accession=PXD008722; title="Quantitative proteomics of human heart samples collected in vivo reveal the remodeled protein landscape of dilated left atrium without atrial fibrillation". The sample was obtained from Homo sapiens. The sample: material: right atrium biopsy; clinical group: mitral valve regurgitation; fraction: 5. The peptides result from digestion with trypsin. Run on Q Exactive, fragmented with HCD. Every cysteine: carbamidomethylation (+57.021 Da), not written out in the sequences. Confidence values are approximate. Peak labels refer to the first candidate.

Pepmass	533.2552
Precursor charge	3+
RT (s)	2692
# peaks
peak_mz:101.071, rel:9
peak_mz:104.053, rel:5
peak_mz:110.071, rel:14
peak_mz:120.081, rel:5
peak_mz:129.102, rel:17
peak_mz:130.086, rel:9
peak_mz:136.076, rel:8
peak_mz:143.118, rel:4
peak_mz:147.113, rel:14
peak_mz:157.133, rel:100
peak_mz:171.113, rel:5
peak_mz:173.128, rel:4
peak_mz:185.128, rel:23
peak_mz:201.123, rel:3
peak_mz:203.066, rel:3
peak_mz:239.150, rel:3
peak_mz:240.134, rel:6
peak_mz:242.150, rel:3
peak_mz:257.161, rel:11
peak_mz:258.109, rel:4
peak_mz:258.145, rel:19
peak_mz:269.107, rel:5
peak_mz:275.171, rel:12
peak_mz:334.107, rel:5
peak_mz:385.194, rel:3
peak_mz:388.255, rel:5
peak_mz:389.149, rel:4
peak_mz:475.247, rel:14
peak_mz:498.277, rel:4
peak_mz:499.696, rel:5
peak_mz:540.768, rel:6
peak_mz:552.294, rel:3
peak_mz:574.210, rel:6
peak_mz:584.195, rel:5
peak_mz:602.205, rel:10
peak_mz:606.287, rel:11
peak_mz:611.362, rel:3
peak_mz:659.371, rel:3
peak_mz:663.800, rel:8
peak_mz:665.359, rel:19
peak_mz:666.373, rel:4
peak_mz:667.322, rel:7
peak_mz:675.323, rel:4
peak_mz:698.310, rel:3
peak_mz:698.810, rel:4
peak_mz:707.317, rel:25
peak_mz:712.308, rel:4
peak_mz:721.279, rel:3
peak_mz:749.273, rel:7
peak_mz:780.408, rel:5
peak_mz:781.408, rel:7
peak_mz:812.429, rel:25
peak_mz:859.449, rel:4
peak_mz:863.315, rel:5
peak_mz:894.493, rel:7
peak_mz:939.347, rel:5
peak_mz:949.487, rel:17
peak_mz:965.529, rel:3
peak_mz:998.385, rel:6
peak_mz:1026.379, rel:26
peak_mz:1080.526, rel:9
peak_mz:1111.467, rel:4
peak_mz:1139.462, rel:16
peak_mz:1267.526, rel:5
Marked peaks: 147.113 y1+, 275.171 y2+, 388.255 y3+, 665.359 y6+, 812.429 y7+, 949.487 y8+, 475.247 y8++, 1080.526 y9+, 540.768 y9++, 606.287 y10++, 663.800 y11++, 707.317 y12++, 185.128 b2+, 129.102 y1-H2O+, 130.086 y1-NH3+, 257.161 y2-H2O+, 258.145 y2-NH3+, 698.310 y12-H2O++, 698.810 y12-NH3++, 157.133 a2+, 173.128 internal LS-CO, 201.123 internal LS, 203.066 internal SN[+0.9840], 242.150 internal IQ, 269.107 internal MH, 334.107 internal SN[+0.9840]M, 101.071 Q immonium, 104.053 M immonium, 110.071 H immonium, 120.081 F immonium, 136.076 Y immonium
Peptide: ALSN[+0.9840]MMHFGGYIQK - near certain, 99%
PTMs: deamidation on N4 | Molecular formula: C71H108N18O20S2 | Error: +0.6 ppm | Share of listed intensity explained: 69% | Bond coverage: 10 of 13 | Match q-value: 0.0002 | From protein: Troponin T, cardiac muscle (TNNT2, P45379) | Position in protein: 187-200 | Precursor neutral mass: 1596.744 Da